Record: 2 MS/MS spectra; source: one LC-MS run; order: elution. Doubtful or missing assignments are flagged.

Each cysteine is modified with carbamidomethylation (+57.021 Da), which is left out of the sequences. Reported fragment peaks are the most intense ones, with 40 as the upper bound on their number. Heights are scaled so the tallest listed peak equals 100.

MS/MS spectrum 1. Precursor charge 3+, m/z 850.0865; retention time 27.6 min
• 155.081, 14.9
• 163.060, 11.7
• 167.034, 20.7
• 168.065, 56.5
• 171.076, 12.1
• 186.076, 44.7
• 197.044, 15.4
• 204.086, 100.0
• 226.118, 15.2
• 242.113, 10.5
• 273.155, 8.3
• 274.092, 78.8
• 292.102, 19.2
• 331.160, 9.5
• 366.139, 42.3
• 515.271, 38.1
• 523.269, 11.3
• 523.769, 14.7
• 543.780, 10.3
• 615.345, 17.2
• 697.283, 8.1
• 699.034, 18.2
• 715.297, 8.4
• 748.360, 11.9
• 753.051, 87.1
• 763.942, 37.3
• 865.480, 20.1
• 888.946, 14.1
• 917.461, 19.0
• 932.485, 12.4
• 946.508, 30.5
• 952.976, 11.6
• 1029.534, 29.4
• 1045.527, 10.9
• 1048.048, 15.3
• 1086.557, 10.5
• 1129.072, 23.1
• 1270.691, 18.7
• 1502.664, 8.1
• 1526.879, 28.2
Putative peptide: no peptide assigned

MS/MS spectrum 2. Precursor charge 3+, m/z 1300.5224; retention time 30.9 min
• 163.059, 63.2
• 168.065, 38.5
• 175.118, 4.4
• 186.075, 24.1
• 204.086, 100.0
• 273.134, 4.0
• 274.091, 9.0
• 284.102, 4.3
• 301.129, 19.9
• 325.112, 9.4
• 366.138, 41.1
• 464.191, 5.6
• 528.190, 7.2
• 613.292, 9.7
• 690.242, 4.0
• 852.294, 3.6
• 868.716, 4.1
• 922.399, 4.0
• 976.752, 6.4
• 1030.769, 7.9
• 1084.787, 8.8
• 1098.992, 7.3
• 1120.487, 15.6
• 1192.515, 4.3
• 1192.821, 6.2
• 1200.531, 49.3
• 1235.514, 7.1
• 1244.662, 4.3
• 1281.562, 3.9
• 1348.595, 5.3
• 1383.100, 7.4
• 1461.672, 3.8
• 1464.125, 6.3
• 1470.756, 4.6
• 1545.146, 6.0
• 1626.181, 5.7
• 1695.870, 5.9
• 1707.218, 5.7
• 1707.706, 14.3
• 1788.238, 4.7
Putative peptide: unidentified

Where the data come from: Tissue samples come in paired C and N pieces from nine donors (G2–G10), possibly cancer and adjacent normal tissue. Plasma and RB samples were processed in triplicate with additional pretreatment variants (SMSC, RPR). Digested with trypsin. Ions fragmented via HCD.